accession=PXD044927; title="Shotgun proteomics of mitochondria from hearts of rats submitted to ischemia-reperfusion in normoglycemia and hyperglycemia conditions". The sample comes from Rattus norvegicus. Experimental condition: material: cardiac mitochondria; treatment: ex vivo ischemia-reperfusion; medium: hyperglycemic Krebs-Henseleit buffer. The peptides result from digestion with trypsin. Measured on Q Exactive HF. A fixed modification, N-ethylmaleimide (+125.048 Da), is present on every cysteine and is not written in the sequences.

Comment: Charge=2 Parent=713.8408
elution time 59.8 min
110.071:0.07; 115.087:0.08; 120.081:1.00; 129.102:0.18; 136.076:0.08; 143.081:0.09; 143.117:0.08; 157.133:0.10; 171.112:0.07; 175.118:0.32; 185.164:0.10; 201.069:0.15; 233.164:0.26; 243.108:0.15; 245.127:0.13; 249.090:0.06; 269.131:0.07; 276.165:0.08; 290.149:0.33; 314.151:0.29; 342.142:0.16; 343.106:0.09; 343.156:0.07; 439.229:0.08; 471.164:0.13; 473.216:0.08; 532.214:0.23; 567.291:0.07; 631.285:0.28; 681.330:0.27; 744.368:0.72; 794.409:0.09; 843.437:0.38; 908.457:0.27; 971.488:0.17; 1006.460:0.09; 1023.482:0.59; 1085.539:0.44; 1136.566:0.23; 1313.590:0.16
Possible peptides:
- ICNQVLVCER, 90%
Formula: C60H99N17O19S2; Bond coverage: 8 of 9; Residues the ladder does not order: C8-E9
Interpreted peaks:
y1 175.118
a2 314.151
b2 342.142
internal CNQ 471.164
y3 532.214
y4 631.285
y5 744.368
y6 843.437
y7 971.488
y8 1085.539
y9 1313.590